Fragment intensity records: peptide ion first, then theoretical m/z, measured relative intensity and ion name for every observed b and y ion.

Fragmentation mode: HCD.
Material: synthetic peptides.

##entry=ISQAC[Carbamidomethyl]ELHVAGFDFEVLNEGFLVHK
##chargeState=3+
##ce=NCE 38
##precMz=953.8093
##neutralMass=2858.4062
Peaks
1) ion at 147.113, 19.0 [y1]
2) ion at 201.123, 19.4 [b2]
3) ion at 284.172, 100.0 [y2]
4) ion at 329.182, 11.1 [b3]
5) ion at 383.240, 26.1 [y3]
6) ion at 400.219, 7.7 [b4]
7) ion at 496.324, 15.2 [y4]
8) ion at 555.274, 3.8 [b10++]
9) ion at 657.319, 6.1 [b12++]
10) ion at 689.292, 9.6 [b6]
11) ion at 700.414, 26.2 [y6]
12) ion at 714.832, 9.4 [b13++]
13) ion at 802.376, 4.6 [b7]
14) ion at 829.457, 15.2 [y7]
15) ion at 911.462, 10.4 [y16++]
16) ion at 939.435, 22.9 [b8]
17) ion at 943.500, 29.8 [y8]
18) ion at 1038.504, 20.4 [b9]
19) ion at 1056.584, 24.2 [y9]
20) ion at 1109.541, 12.2 [b10]
21) ion at 1155.652, 7.2 [y10]
22) ion at 1166.562, 6.9 [b11]
23) ion at 1284.695, 4.5 [y11]
24) ion at 1313.631, 4.4 [b12]
25) ion at 1428.658, 11.6 [b13]
26) ion at 1575.726, 4.0 [b14]
27) ion at 1704.769, 6.6 [b15]
$$$$

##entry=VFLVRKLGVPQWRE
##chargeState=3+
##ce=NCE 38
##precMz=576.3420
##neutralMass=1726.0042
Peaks
1) ion at 148.060, 2.9 [y1]
2) ion at 247.144, 28.4 [b2]
3) ion at 304.162, 3.8 [y2]
4) ion at 309.653, 0.4 [y4++]
5) ion at 358.180, 43.8 [y5++]
6) ion at 360.228, 4.9 [b3]
7) ion at 428.792, 3.0 [b7++]
8) ion at 436.225, 0.7 [y7++]
9) ion at 457.303, 3.9 [b8++]
10) ion at 459.297, 0.6 [b4]
11) ion at 490.241, 21.5 [y3]
12) ion at 506.837, 0.5 [b9++]
13) ion at 556.814, 0.8 [y9++]
14) ion at 615.398, 2.6 [b5]
15) ion at 618.299, 26.2 [y4]
16) ion at 634.865, 5.6 [y10++]
17) ion at 684.399, 23.5 [y11++]
18) ion at 715.352, 100.0 [y5]
19) ion at 740.941, 96.0 [y12++]
20) ion at 743.493, 5.2 [b6]
21) ion at 814.475, 72.4 [y13++]
22) ion at 856.577, 0.7 [b7]
23) ion at 871.442, 13.7 [y7]
24) ion at 913.598, 22.0 [b8]
25) ion at 1012.667, 6.0 [b9]
26) ion at 1112.621, 4.7 [y9]
$$$$

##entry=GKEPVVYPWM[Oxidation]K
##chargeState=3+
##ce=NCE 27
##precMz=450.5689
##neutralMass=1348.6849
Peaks
1) ion at 147.113, 4.5 [y1]
2) ion at 186.124, 6.3 [b2]
3) ion at 206.613, 0.6 [b4++]
4) ion at 256.147, 3.8 [b5++]
5) ion at 289.144, 39.1 [y4++]
6) ion at 294.148, 17.9 [y2]
7) ion at 305.682, 2.0 [b6++]
8) ion at 315.166, 8.6 [b3]
9) ion at 370.675, 12.6 [y5++]
10) ion at 387.213, 1.5 [b7++]
11) ion at 412.219, 7.1 [b4]
12) ion at 420.210, 0.4 [y6++]
13) ion at 480.228, 14.7 [y3]
14) ion at 511.287, 35.2 [b5]
15) ion at 577.280, 100.0 [y4]
16) ion at 582.792, 0.3 [y9++]
17) ion at 610.356, 54.5 [b6]
18) ion at 740.344, 17.4 [y5]
19) ion at 773.419, 3.8 [b7]
20) ion at 839.412, 3.1 [y6]
$$$$

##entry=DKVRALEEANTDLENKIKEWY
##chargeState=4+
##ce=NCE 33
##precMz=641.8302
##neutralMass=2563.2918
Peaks
1) ion at 182.081, 100.0 [y1]
2) ion at 244.129, 17.4 [b2]
3) ion at 250.153, 6.8 [b4++]
4) ion at 285.672, 6.1 [b5++]
5) ion at 342.214, 19.7 [b6++]
6) ion at 343.198, 8.5 [b3]
7) ion at 368.160, 38.1 [y2]
8) ion at 376.200, 0.6 [b10+++]
9) ion at 406.735, 29.9 [b7++]
10) ion at 409.882, 2.1 [b11+++]
11) ion at 433.742, 7.9 [y6++]
12) ion at 471.256, 38.2 [b8++]
13) ion at 485.919, 0.7 [b13+++]
14) ion at 490.764, 21.8 [y7++]
15) ion at 497.203, 2.6 [y3]
16) ion at 499.299, 6.9 [b4]
17) ion at 506.775, 29.2 [b9++]
18) ion at 555.285, 10.6 [y8++]
19) ion at 563.796, 28.9 [b10++]
20) ion at 570.336, 10.7 [b5]
21) ion at 611.827, 23.9 [y9++]
22) ion at 614.320, 18.3 [b11++]
23) ion at 625.298, 25.6 [y4]
24) ion at 669.340, 7.7 [y10++]
25) ion at 671.833, 55.9 [b12++]
26) ion at 683.420, 14.5 [b6]
27) ion at 719.864, 17.4 [y11++]
28) ion at 728.376, 8.4 [b13++]
29) ion at 733.053, 7.1 [b19+++]
30) ion at 738.382, 18.1 [y5]
31) ion at 774.397, 20.3 [y19+++]
32) ion at 776.886, 11.8 [y12++]
33) ion at 792.897, 4.8 [b14++]
34) ion at 795.080, 2.6 [b20+++]
35) ion at 812.462, 17.5 [b7]
36) ion at 849.918, 1.5 [b15++]
37) ion at 866.477, 6.1 [y6]
38) ion at 876.926, 4.5 [y14++]
39) ion at 913.966, 2.9 [b16++]
40) ion at 941.505, 14.4 [b8]
41) ion at 970.508, 5.4 [b17++]
42) ion at 980.520, 9.2 [y7]
43) ion at 1012.542, 8.5 [b9]
44) ion at 1099.077, 1.6 [b19++]
45) ion at 1109.563, 3.4 [y8]
46) ion at 1111.558, 1.3 [y18++]
47) ion at 1126.585, 1.9 [b10]
$$$$

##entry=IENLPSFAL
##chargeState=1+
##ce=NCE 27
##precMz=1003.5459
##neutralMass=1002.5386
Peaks
1) ion at 132.102, 0.1 [y1]
2) ion at 203.139, 1.3 [y2]
3) ion at 243.134, 6.3 [b2]
4) ion at 350.207, 4.9 [y3]
5) ion at 357.177, 43.0 [b3]
6) ion at 470.261, 11.7 [b4]
7) ion at 534.292, 100.0 [y5]
8) ion at 567.314, 2.7 [b5]
9) ion at 647.376, 7.0 [y6]
10) ion at 654.346, 1.7 [b6]
11) ion at 761.419, 1.0 [y7]
12) ion at 801.414, 7.1 [b7]
13) ion at 872.451, 8.1 [b8]
14) ion at 890.462, 0.3 [y8]
$$$$

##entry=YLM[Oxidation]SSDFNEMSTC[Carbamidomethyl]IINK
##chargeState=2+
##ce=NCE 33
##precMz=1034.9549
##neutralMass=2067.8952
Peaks
1) ion at 147.113, 16.3 [y1]
2) ion at 261.156, 100.0 [y2]
3) ion at 277.155, 57.2 [b2]
4) ion at 374.240, 62.7 [y3]
5) ion at 424.190, 42.4 [b3]
6) ion at 487.324, 26.1 [y4]
7) ion at 511.222, 9.8 [b4]
8) ion at 647.354, 40.4 [y5]
9) ion at 713.281, 9.4 [b6]
10) ion at 748.402, 29.2 [y6]
11) ion at 835.434, 68.5 [y7]
12) ion at 966.475, 51.2 [y8]
13) ion at 1095.517, 27.1 [y9]
14) ion at 1103.435, 6.0 [b9]
15) ion at 1209.560, 37.8 [y10]
16) ion at 1356.629, 25.6 [y11]
17) ion at 1471.656, 19.0 [y12]
18) ion at 1558.688, 19.2 [y13]
19) ion at 1645.720, 19.5 [y14]
$$$$